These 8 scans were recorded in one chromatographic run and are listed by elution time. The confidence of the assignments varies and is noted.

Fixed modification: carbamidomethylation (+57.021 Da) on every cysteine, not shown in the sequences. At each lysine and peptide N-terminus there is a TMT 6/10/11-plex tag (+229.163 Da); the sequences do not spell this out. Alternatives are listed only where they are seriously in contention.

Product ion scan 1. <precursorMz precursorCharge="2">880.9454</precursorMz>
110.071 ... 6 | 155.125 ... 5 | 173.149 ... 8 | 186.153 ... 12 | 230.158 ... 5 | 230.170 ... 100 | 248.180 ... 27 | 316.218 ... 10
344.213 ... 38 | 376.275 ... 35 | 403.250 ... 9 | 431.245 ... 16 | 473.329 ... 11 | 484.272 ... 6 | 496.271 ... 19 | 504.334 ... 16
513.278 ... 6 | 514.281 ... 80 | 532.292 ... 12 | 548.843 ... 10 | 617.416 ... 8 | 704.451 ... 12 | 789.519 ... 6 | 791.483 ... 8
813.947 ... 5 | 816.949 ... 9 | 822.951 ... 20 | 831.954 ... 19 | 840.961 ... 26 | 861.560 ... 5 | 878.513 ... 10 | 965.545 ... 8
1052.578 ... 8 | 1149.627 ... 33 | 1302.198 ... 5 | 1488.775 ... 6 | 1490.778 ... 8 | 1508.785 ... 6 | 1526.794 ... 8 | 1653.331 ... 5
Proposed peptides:
1) NST[Phospho]PSSSSSLQK: very likely, 95%
Elemental formula: C64[13C]8H124N17[15N]2O29P; Observed mass: 1759.876 Da
Interpreted peaks: 376.28 = y1+, 504.33 = y2+, 617.42 = y3+, 704.45 = y4+, 791.48 = y5+, 878.51 = y6+, 965.55 = y7+, 1052.58 = y8+, 1149.63 = y9+, 344.21 = b1+, 431.25 = b2+, 514.28 = b3-H3PO4+, 316.22 = a1+, 403.25 = a2+, 831.95 = parent-H3PO4++, 230.17 = whole tag

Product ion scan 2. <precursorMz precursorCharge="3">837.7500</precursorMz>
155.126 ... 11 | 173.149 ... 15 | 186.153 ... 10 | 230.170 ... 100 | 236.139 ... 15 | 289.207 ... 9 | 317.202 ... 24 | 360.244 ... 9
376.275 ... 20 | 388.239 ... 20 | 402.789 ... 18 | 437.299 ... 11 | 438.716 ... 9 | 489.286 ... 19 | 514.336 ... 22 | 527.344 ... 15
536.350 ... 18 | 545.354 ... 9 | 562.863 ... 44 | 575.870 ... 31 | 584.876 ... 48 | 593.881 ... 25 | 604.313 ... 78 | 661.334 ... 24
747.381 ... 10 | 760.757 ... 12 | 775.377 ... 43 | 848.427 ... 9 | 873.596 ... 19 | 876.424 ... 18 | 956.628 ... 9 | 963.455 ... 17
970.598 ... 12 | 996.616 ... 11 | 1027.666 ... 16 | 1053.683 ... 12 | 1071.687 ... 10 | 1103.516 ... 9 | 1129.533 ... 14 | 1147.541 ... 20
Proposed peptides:
1) SATDGNTSTT[Phospho]PPTS[Phospho]AKK: likely, 80%
2) SATDGNTST[Phospho]TPPTS[Phospho]AKK: long shot, 10%
Observed mass: 2510.228 Da
Interpreted peaks under the best match: 376.28 = y1+, 402.79 = y3++, 317.20 = b1+, 388.24 = b2+, 489.29 = b3+, 604.31 = b4+, 661.33 = b5+, 775.38 = b6+, 876.42 = b7+, 963.46 = b8+, 873.60 = y4-H3PO4+, 437.30 = y4-H3PO4++, 1071.69 = y6-H3PO4+, 536.35 = y6-H3PO4++, 584.88 = y7-H3PO4++, 1147.54 = b10-H3PO4+, 289.21 = a1+, 360.24 = a2+, 747.38 = a6+, 848.43 = a7+, 230.17 = whole tag

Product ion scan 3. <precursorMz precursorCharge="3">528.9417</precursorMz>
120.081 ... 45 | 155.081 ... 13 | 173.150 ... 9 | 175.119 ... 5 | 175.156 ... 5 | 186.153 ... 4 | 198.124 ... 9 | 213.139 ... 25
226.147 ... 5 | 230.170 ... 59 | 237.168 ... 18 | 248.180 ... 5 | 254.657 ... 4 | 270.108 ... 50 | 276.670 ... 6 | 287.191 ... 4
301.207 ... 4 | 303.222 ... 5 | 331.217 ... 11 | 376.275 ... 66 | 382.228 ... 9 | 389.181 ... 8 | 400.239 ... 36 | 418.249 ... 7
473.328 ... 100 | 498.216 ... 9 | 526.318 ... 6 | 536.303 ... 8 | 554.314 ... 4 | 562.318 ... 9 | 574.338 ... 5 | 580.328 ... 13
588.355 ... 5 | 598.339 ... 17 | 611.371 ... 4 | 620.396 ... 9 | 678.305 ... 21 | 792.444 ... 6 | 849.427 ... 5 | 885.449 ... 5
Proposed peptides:
1) TS[Phospho]PTPGDFPK: very likely, 90%
2) TSPT[Phospho]PGDFPK: long shot, 10%
Elemental formula: C63[13C]8H112N13[15N]2O23P; Observed mass: 1583.803 Da
Interpreted peaks under the best match: 376.28 = y1+, 473.33 = y2+, 237.17 = y2++, 620.40 = y3+, 792.44 = y5+, 331.22 = b1+, 498.22 = b2+, 400.24 = b2-H3PO4+, 598.34 = b4-H3PO4+, 678.31 = b4-H2O+, 303.22 = a1+, 155.08 = internal PG, 270.11 = internal PGD, 120.08 = imm. F, 230.17 = whole tag

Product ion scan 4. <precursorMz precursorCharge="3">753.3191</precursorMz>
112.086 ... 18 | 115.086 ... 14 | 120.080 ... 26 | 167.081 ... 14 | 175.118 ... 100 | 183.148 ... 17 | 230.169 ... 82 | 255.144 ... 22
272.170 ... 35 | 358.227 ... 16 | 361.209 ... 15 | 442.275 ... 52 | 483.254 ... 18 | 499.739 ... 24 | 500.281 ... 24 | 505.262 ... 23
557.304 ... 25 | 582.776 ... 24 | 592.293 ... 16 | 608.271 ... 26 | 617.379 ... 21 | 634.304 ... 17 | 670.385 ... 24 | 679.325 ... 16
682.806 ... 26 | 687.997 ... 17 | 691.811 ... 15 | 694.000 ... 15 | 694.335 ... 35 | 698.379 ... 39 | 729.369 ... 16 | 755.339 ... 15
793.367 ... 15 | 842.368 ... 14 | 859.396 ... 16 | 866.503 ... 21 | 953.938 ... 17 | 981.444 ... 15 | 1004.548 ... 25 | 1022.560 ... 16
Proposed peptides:
1) MSCFSRPS[Phospho]MS[Phospho]PTPLDR: very likely, 95%
Elemental formula: C85[13C]4H147N24[15N]O33P2S3; Observed mass: 2256.935 Da
Interpreted peaks: 175.12 = y1+, 500.28 = y4+, 698.38 = y6+, 361.21 = b1+, 608.27 = b3+, 755.34 = b4+, 842.37 = b5+, 499.74 = b6++, 483.25 = y4-NH3+, 981.44 = b6-NH3+, 582.78 = b8-H3PO4++, 112.09 = imm. R-NH3, 120.08 = imm. F, 230.17 = whole tag

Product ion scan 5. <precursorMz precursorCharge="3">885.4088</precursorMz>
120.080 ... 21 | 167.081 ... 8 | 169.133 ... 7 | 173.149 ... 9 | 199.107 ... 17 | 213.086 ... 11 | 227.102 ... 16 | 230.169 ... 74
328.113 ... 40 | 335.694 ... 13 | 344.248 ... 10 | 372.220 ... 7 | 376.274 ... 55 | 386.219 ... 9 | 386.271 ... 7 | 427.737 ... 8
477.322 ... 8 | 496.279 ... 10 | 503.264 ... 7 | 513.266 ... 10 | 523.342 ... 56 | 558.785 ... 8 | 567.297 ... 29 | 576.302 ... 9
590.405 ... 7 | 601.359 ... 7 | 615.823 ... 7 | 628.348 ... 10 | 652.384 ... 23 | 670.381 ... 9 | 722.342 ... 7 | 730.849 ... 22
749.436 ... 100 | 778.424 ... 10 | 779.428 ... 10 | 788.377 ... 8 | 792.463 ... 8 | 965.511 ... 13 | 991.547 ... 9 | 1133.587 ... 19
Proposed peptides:
1) RSQS[Phospho]TTFNPDDMSEPEFK: very likely, 90%
Elemental formula: C105[13C]8H175N26[15N]2O41PS; Observed mass: 2653.205 Da
Interpreted peaks: 376.27 = y1+, 523.34 = y2+, 652.38 = y3+, 749.44 = y4+, 965.51 = y6+, 386.27 = b1+, 601.36 = b3+, 670.38 = b4-H3PO4+, 335.69 = b4-H3PO4++, 386.22 = b5-H3PO4++, 1133.59 = b8-H3PO4+, 567.30 = b8-H3PO4++, 615.82 = b9-H3PO4++, 730.85 = b11-H3PO4++, 199.11 = internal EP-CO, 213.09 = internal PD, 227.10 = internal EP, 328.11 = internal PDD, 120.08 = imm. F, 230.17 = whole tag

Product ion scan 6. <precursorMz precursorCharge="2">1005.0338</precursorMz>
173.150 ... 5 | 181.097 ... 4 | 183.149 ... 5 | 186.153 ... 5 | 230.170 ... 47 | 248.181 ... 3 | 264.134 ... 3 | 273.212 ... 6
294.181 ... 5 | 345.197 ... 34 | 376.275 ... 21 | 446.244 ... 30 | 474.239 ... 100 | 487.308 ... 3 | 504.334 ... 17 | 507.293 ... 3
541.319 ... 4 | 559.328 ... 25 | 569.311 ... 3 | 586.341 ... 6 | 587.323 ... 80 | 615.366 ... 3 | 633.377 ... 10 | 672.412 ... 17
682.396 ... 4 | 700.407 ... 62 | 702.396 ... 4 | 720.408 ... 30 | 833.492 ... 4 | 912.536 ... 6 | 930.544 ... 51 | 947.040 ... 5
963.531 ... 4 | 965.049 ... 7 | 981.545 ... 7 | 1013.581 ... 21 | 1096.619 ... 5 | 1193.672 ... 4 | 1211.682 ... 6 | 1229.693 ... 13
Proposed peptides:
1) DEILPTT[Phospho]PISEQK: near certain, 98%
Elemental formula: C80[13C]8H148N17[15N]2O31P; Observed mass: 2008.053 Da
Interpreted peaks: 376.28 = y1+, 504.33 = y2+, 633.38 = y3+, 720.41 = y4+, 833.49 = y5+, 930.54 = y6+, 345.20 = b1+, 474.24 = b2+, 587.32 = b3+, 700.41 = b4+, 487.31 = y2-NH3+, 615.37 = y3-H2O+, 702.40 = y4-H2O+, 912.54 = y6-H2O+, 1013.58 = y7-H3PO4+, 507.29 = y7-H3PO4++, 1211.68 = y9-H3PO4+, 569.31 = b3-H2O+, 682.40 = b4-H2O+, 981.55 = b7-H3PO4+, 446.24 = a2+, 559.33 = a3+, 672.41 = a4+, 230.17 = whole tag

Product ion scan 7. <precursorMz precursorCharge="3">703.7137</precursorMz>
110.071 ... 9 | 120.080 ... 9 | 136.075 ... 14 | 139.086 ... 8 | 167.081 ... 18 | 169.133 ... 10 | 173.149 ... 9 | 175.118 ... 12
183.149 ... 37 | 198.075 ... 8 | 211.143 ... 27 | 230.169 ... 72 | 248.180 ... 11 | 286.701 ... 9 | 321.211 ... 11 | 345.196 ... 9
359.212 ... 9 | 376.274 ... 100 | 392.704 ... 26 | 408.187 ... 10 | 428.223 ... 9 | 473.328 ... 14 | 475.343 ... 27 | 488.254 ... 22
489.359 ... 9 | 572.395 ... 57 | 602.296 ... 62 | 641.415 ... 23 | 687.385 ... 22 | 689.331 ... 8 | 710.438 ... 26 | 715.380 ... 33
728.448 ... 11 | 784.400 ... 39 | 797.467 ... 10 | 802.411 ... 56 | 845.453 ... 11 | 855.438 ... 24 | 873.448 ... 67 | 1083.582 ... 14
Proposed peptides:
1) EENISAPLISSS[Phospho]PVK: very likely, 95%
Elemental formula: C84[13C]8H156N19[15N]2O32P; Observed mass: 2108.119 Da
Interpreted peaks: 376.27 = y1+, 475.34 = y2+, 572.40 = y3+, 286.70 = y3++, 359.21 = b1+, 488.25 = b2+, 602.30 = b3+, 715.38 = b4+, 802.41 = b5+, 873.45 = b6+, 1083.58 = b8+, 641.42 = y4-H3PO4+, 321.21 = y4-H3PO4++, 728.45 = y5-H3PO4+, 784.40 = b5-H2O+, 855.44 = b6-H2O+, 687.39 = a4+, 845.45 = a6+, 183.15 = internal PL-CO, 211.14 = internal PL, 230.17 = whole tag

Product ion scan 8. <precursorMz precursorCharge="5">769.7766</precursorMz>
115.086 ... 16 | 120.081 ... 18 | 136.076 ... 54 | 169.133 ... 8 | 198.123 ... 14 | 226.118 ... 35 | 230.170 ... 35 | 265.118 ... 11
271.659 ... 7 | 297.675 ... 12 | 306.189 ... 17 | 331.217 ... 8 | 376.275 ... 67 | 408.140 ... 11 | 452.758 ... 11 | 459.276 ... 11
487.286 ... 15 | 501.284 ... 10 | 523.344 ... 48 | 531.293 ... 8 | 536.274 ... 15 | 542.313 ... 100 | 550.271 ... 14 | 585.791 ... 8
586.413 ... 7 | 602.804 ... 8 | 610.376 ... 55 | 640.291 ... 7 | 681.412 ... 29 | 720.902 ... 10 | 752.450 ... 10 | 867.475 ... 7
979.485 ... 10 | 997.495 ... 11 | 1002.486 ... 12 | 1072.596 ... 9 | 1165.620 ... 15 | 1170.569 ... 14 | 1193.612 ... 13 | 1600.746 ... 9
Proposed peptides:
1) TQT[Phospho]PPVS[Phospho]PAPQPTEERLPSSPVYEDAASFK: very likely, 90%
Elemental formula: C159[13C]8H262N38[15N]2O59P2; Observed mass: 3843.847 Da
Interpreted peaks: 376.28 = y1+, 523.34 = y2+, 610.38 = y3+, 681.41 = y4+, 752.45 = y5+, 867.48 = y6+, 331.22 = b1+, 459.28 = b2+, 640.29 = b3+, 979.49 = y7-NH3+, 542.31 = b3-H3PO4+, 1002.49 = b7-H3PO4+, 1170.57 = b9-H3PO4+, 198.12 = internal PQ-CO, 226.12 = internal PQ, 408.14 = internal YED, 120.08 = imm. F, 136.08 = imm. Y, 230.17 = whole tag

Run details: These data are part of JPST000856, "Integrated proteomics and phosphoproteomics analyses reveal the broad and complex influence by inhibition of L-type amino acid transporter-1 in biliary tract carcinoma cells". The sample derives from Homo sapiens. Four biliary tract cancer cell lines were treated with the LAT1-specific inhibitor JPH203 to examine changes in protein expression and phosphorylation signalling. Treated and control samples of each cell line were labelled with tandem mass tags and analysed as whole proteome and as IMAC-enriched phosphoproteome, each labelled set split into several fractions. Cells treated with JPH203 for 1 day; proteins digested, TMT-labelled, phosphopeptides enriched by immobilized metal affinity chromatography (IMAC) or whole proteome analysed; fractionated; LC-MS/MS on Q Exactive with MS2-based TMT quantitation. Experimental condition: strain: HuCCT1; material: biliary tract cancer cells; extract: IMAC phosphopeptide enrichment. Peptides were produced with trypsin as the protease. Instrument of acquisition: Q Exactive.